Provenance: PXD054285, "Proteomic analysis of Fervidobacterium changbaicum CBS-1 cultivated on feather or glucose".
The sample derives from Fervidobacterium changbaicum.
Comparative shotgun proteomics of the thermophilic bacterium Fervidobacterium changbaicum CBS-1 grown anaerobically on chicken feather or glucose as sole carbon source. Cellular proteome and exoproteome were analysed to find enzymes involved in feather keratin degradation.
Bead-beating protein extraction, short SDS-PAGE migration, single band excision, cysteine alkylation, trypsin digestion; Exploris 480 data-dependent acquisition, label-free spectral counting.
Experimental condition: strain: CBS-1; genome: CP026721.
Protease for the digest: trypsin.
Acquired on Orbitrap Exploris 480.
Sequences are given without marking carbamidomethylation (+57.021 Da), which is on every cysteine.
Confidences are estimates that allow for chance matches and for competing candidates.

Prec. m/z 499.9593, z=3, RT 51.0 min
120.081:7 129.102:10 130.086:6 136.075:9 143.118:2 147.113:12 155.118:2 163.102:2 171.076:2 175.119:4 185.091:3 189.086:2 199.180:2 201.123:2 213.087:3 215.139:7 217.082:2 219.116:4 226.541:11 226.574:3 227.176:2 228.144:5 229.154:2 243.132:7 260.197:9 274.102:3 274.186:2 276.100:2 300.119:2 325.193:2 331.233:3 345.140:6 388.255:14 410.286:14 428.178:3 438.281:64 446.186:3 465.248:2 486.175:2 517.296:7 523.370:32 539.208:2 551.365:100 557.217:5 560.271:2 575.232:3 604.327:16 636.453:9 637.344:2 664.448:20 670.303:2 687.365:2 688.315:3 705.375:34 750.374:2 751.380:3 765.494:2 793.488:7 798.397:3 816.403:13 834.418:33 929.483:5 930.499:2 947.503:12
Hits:
1) RAPLIIETSEGAIK (near certain)
Modified residues: none
Molecular formula: C66H116N18O21
Calculated mass: 1496.8562 Da
Precursor error: -0.1 ppm
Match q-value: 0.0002
Source protein: Fructose-1,6-bisphosphate aldolase, class II (fba, A0ABX5QPG2)
Species: Fervidobacterium changbaicum
Measured neutral mass: 1496.856 Da
Assigned peaks: {"y(1)-H2O": 129.102, "y(1)-NH3": 130.086, "y(1)": 147.113, "b(3)++": 163.102, "int(TS-H2O)": 171.076, "int(TS)": 189.086, "int(LI-CO)": 199.180, "int(IE-CO)": 215.139, "int(SE)": 217.082, "int(LI)": 227.176, "b(2)": 228.144, "int(IE)": 243.132, "y(2)": 260.197, "int(SEG)": 274.102, "b(3)": 325.193, "y(3)": 331.233, "int(SEGA)": 345.140, "y(4)": 388.255, "a(4)": 410.286, "b(4)": 438.281, "y(9)-H2O++": 465.248, "y(5)": 517.296, "a(5)": 523.370, "b(5)": 551.365, "y(6)": 604.327, "a(6)": 636.453, "b(6)": 664.448, "y(7)-H2O": 687.365, "y(7)": 705.375, "a(7)": 765.494, "b(7)": 793.488, "y(8)-H2O": 816.403, "y(8)": 834.418, "y(9)-H2O": 929.483, "y(9)": 947.503}